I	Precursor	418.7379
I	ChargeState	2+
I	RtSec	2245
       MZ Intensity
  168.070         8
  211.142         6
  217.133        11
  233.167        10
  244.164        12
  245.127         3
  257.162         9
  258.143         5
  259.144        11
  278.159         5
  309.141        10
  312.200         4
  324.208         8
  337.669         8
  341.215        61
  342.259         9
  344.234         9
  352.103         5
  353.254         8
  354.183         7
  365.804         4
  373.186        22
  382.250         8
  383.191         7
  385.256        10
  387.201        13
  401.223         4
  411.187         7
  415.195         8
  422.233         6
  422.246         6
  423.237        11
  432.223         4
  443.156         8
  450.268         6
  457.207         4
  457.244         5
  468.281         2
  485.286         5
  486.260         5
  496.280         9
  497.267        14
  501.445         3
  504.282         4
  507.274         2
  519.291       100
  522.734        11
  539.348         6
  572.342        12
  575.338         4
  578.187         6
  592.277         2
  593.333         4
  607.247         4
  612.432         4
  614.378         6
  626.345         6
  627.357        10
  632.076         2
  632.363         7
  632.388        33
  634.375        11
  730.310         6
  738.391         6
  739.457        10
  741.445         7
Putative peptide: GFLPFQK (prob. 0.85)
PTMs: none; Chemical formula: C42H61N9O9; Monoisotopic mass: 835.4592 Da; Precursor error: +2.4 ppm; Bonds covered: 3 of 6; Protein: Acetyltransferase domain protein (CCNA_01302, A0A0H3C680); Position in protein: 67-73; Observed mass: 835.461 Da
Fragment ions: 257.162 [y2-H2O], 258.143 [y2-NH3], 373.186 [internal-PFQ], 422.246 [y3], 519.291 [y4], 632.388 [y5]

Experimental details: Sampled organism(s): Caulobacter vibrioides NA1000. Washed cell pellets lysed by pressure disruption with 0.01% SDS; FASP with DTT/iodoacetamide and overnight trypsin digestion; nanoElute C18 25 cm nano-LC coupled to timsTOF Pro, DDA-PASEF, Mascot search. Recorded for this sample: strain: NA1000; material: whole cells. Protease used: trypsin. Spectra were acquired on timsTOF Pro.